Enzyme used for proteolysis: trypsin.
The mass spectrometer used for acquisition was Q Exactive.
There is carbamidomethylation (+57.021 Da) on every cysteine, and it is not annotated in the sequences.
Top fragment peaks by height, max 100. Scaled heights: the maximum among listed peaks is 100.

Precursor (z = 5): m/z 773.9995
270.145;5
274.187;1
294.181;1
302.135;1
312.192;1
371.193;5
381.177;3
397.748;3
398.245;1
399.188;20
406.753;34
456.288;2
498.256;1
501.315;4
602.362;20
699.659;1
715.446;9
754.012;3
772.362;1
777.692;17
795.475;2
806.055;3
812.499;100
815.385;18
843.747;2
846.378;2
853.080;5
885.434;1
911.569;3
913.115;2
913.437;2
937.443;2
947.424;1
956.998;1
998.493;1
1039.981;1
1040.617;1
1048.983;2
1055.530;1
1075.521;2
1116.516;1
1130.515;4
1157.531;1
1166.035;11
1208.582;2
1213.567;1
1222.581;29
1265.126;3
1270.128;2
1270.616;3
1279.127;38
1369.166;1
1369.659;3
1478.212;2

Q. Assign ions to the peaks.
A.
274.187 y2 +VR
501.315 y4 +NL
602.362 y5 +T
715.446 y6 +I
812.499 y7 +P
406.753 y7++
911.569 y8 +V
456.288 y8++
1040.617 y9 +E
846.378 b7
947.424 b8 +T
1075.521 b9 +K
1048.983 b18++
699.659 b18+++
1130.515 b19++ +Y
754.012 b19+++
1166.035 b20++ +A
777.692 b20+++
1222.581 b21++ +L
815.385 b21+++
1279.127 b22++ +I
853.080 b22+++
885.434 b23+++ +P
1478.212 b26++ +TAE
795.475 y7-NH3
397.748 y7-H2O++
398.245 y7-NH3++
1039.981 b18-H2O++
1213.567 b21-H2O++
1270.616 b22-NH3++
1369.166 b24-H2O++
1369.659 b24-NH3++
270.145 internal PTA
294.181 internal IPT-H2O
302.135 internal TAE
312.192 internal IPT
399.188 internal PTAE
498.256 internal PTAEV

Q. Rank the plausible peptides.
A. FGEDLFHTKPLEEEAESHYALIPTAEVPITNLVR [0.99]

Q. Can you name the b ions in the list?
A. b7, b8, b9, b18, b19, b20, b21, b22, b23 and b26.

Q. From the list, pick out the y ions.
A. y2, y4, y5, y6, y7, y8 and y9.

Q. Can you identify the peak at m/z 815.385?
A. That's b21+++ at m/z 815.385, in other words the first 21 residues (FGEDLFHTKPLEEEAESHYAL), charge 3+.